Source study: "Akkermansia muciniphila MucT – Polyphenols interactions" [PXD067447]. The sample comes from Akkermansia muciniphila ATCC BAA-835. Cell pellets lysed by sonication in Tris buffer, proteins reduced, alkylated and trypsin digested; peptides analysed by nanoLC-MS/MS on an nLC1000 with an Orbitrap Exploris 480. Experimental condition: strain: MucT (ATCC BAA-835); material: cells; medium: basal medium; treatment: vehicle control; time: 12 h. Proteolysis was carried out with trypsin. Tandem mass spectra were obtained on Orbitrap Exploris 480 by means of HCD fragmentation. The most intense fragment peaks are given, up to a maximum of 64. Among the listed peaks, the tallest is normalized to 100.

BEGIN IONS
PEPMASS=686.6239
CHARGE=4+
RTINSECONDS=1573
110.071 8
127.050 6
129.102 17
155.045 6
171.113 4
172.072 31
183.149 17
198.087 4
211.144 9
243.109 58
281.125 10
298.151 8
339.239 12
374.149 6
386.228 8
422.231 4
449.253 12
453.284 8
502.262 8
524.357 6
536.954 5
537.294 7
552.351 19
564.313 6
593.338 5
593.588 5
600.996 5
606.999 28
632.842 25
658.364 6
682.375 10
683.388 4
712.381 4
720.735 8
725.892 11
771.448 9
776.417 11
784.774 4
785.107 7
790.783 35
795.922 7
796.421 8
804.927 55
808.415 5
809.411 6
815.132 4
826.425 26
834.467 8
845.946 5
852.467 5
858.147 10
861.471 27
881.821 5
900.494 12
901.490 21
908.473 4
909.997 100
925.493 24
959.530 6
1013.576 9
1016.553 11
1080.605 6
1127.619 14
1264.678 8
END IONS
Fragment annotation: 502.262 y6; 658.364 y7; 771.448 y8; 386.228 y8 2+; 900.494 y9; 1013.576 y10; 1127.619 y11; 564.313 y11 2+; 1264.678 y12; 632.842 y12 2+; 422.231 y12 3+; 682.375 y13 2+; 725.892 y14 2+; 776.417 y15 2+; 804.927 y16 2+; 536.954 y16 3+; 861.471 y17 2+; 909.997 y18 2+; 606.999 y18 3+; 959.530 y19 2+; 1016.553 y20 2+; 1080.605 y21 2+; 720.735 y21 3+; 790.783 y23 3+; 834.467 y24 3+; 858.147 y25 3+; 172.072 b2; 243.109 b3; 374.149 b4; 712.381 b7; 826.425 b8; 925.493 b9; 129.102 y1-H2O; 795.922 y16-H2O 2+; 796.421 y16-NH3 2+; 852.467 y17-H2O 2+; 901.490 y18-NH3 2+; 155.045 b2-NH3; 808.415 b8-H2O; 908.473 b9-NH3; 171.113 LG internal; 183.149 PL-CO internal; 211.144 PL internal; 339.239 PLK internal; 453.284 PLKN internal; 552.351 PLKNV internal; 110.071 Imm-H
Suggested sequence: GNAMPLKNVPLGTSVHNIEIRPGSGGK
P(correct): 0.99
Theoretical neutral mass: 2742.4599 Da
Precursor error: +2.4 ppm
Precursor neutral mass: 2742.466 Da
Order not fixed by the main ion series: G1-N2, P5-L6, P22-K27